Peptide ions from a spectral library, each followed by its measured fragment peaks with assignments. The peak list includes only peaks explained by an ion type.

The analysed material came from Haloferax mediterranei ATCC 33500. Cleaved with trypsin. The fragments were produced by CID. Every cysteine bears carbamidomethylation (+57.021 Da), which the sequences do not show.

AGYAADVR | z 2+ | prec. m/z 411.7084
72.081 | 44 <immonium V>
129.064 | 105 <b2>
136.074 | 986 <immonium Y>
235.104 | 267 <YA internal>
274.186 | 102 <y2>
292.127 | 197 <b3>
335.170 | 140 <a4>
347.679 | 214 <y6^2+>
363.163 | 135 <b4>
367.187 | 100 <y7-H2O^2+>
460.248 | 1000 <y4>
531.288 | 714 <y5>
549.227 | 53 <b6>
694.347 | 134 <y6>
751.374 | 264 <y7>
Chance of being right: 95%

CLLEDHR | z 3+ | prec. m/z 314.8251
86.096 | 1000 <immonium L/I>
110.072 | 57 <immonium H>
112.085 | 71 <immonium R-NH3>
133.041 | 120 <a1>
214.104 | 177 <y3^2+>
246.127 | 380 <a2>
309.148 | 147 <precursor-NH3^3+>
312.176 | 529 <y2>
326.164 | 146 <y5-H2O^2+>
335.169 | 355 <y5^2+>
391.716 | 222 <y6^2+>
427.198 | 225 <y3>
556.250 | 118 <y4>
Chance of being right: 90%

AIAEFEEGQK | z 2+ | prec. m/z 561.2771
86.095 | 383 <immonium L/I>
130.085 | 24 <y1-NH3>
157.133 | 1000 <a2>
173.090 | 32 <AE-CO internal>
185.127 | 716 <b2>
201.086 | 199 <AE internal>
256.166 | 130 <b3>
275.167 | 25 <y2>
332.195 | 56 <y3>
348.155 | 39 <AEF internal>
385.200 | 93 <b4>
460.698 | 18 <y8-NH3^2+>
461.232 | 78 <y4>
504.276 | 40 <a5>
525.756 | 17 <y9^2+>
532.271 | 21 <b5>
552.275 | 16 <precursor-H2O^2+>
590.276 | 56 <y5>
737.343 | 153 <y6>
790.369 | 18 <b7>
849.368 | 15 <y7-NH3>
866.393 | 78 <y7>
937.421 | 459 <y8>
Chance of being right: 99%

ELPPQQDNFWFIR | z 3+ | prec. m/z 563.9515
70.065 | 751 <immonium P>
86.096 | 291 <immonium L/I>
87.056 | 165 <immonium N>
101.071 | 143 <immonium Q>
120.080 | 525 <immonium F>
159.091 | 784 <immonium W>
175.119 | 262 <y1>
215.140 | 444 <a2>
243.136 | 629 <b2>
288.202 | 227 <y2>
311.183 | 243 <y4^2+>
358.137 | 101 <QDN internal>
435.271 | 1000 <y3>
621.350 | 489 <y4>
667.307 | 160 <y10-NH3^2+>
675.823 | 191 <y10^2+>
680.299 | 199 <PPQQDN internal>
724.351 | 488 <y11^2+>
Chance of being right: 98%